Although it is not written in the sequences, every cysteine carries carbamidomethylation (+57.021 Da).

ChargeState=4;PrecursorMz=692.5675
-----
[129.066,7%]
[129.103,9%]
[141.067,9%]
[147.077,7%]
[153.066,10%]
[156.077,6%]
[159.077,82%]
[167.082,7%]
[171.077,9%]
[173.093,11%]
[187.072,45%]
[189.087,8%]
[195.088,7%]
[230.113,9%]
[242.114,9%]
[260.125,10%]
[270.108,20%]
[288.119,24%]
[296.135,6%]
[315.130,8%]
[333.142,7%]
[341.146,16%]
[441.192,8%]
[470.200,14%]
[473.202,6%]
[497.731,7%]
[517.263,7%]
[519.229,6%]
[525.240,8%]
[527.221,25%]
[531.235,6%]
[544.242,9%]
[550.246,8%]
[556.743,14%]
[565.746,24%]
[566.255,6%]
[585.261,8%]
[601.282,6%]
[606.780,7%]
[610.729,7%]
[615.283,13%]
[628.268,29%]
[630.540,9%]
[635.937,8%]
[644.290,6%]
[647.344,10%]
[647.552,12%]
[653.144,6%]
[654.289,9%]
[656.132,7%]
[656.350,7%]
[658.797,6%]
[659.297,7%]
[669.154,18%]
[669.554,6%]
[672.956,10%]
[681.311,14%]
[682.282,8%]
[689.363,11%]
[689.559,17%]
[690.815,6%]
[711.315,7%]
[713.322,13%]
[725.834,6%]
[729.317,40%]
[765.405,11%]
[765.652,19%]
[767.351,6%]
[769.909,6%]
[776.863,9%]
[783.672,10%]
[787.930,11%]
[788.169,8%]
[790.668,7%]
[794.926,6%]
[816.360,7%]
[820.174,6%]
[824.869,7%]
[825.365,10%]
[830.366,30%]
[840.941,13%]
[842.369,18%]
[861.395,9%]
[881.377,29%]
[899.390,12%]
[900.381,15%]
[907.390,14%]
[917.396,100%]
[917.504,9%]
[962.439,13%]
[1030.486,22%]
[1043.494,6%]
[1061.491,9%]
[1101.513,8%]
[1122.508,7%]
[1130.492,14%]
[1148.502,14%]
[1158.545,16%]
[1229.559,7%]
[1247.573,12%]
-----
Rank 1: DATAEGHPAGPGSVSSSTGAISTTTGHQEG
Certainty: very strong
Mods: none
Elemental formula: C111H175N35O48
Calculated mass: 2766.2329 Da
Precursor error: +2.9 ppm
Share of listed intensity explained: 59%
Precursor neutral mass: 2766.241 Da
Peak labels: 129.07 = int(AG) | 159.08 = a2 | 171.08 = int(ST-H2O) | 173.09 = int(AT) | 187.07 = b2 | 189.09 = int(ST) | 195.09 = int(GH) | 230.11 = int(TGA) | 242.11 = int(PGS) | 260.13 = a3 | 270.11 = b3-H2O | 288.12 = b3 | 296.14 = int(TGH) | 315.13 = y3-H2O | 333.14 = y3 | 341.15 = b4-H2O | 470.20 = y4 | 527.22 = y5 | 531.24 = b12 2+ | 565.75 = b13-H2O 2+ | 615.28 = b14-H2O 2+ | 628.27 = y6 | 654.29 = a7 | 658.80 = b15-H2O 2+ | 659.30 = b15-H2O 2+ M+1 | 682.28 = b7 | 711.32 = b16 2+ | 729.32 = y7 | 824.87 = b19-H2O 2+ | 825.37 = b19-H2O 2+ M+1 | 830.37 = y8 | 899.39 = y9-H2O | 900.38 = y9-NH3 | 907.39 = b10 | 917.40 = y9 | 1030.49 = y10 | 1043.49 = y23 2+ | 1061.49 = b24-H2O 2+ | 1101.51 = y11 | 1130.49 = b13-H2O | 1148.50 = b13 | 1158.55 = y12 | 1229.56 = b14-H2O | 1247.57 = b14

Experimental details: The proteins underwent Asp-N digestion. The peptide ions were fragmented by HCD; the mass spectrometer was Orbitrap Exploris 480.